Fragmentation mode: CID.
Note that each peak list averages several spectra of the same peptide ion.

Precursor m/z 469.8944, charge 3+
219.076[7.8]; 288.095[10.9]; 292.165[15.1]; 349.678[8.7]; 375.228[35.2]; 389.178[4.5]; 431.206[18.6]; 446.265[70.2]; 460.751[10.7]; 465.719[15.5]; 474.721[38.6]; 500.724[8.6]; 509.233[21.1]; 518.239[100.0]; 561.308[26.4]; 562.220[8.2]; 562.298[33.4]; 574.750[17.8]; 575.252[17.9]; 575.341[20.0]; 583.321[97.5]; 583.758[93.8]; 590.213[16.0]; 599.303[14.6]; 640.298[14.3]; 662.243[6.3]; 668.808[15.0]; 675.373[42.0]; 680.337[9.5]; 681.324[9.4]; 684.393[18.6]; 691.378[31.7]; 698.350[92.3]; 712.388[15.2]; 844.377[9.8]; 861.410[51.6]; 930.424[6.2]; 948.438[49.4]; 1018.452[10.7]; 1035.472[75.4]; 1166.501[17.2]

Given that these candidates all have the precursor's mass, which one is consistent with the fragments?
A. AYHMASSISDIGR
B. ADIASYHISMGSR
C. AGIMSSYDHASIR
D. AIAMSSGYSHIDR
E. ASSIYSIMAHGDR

Chosen: C (AGIMSSYDHASIR).

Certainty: near certain, 99%
Identified fragments: 375.228 -> y(3) +SIR, 446.265 -> y(4) +A, 583.321 -> y(5) +H, 292.165 -> y(5)(2+), 698.350 -> y(6) +D, 349.678 -> y(6)(2+), 861.410 -> y(7) +Y, 431.206 -> y(7)(2+), 948.438 -> y(8) +S, 474.721 -> y(8)(2+), 1035.472 -> y(9) +S, 518.239 -> y(9)(2+), 1166.501 -> y(10) +M, 583.758 -> y(10)(2+), 640.298 -> y(11)(2+) +I, 668.808 -> y(12)(2+) +G, 680.337 -> y(6)-H2O, 681.324 -> y(6)-NH3, 844.377 -> y(7)-NH3, 930.424 -> y(8)-H2O, 465.719 -> y(8)-H2O(2+), 1018.452 -> y(9)-NH3, 509.233 -> y(9)-H2O(2+), 574.750 -> y(10)-H2O(2+), 219.076 -> internal MS, 389.178 -> internal GIMS, 575.252 -> y(10)-H2O(2+)+i